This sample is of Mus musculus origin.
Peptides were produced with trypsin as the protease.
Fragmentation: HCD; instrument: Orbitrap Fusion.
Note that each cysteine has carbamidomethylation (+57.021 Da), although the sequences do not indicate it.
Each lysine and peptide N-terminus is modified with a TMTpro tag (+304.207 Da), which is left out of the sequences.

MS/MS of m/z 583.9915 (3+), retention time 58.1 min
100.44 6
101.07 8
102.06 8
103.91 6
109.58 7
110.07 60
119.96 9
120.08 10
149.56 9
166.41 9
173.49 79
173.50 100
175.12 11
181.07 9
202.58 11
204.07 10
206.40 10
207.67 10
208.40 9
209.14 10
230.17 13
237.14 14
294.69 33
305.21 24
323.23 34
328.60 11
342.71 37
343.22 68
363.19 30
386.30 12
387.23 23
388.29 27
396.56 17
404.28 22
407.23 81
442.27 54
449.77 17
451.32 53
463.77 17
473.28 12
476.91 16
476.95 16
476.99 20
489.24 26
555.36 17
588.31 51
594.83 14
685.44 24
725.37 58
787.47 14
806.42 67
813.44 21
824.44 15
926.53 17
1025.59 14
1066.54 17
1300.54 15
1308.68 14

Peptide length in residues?
12 residues in total.

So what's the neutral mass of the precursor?
A neutral mass of 1748.953 Da follows from (m/z − 1.00728) × 3.

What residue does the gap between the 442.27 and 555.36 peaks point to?
Gap 113.09: leucine or isoleucine (L/I), residue mass 113.08.

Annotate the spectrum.
- 175.12: y1
- 489.24: y4
- 588.31: y5
- 725.37: y6
- 363.19: y6++
- 824.44: y7
- 442.27: b1
- 555.36: b2
- 342.71: b3++
- 813.44: b4
- 407.23: b4++
- 926.53: b5
- 463.77: b5++
- 1025.59: b6
- 806.42: y7-H2O
- 209.14: int. VH-CO
- 237.14: int. VH
- 101.07: immonium Q
- 102.06: immonium E
- 110.07: immonium H
- 305.21: intact tag

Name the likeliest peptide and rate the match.
HLEEIVHVEQGR
Posterior probability: 99%

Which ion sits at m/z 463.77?
The peak at m/z 463.77 comes from b5++, that is, the first 5 residues (HLEEI), charge 2+.

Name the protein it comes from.
AMP deaminase 2 (Ampd2, Q9DBT5), residues 387 to 398.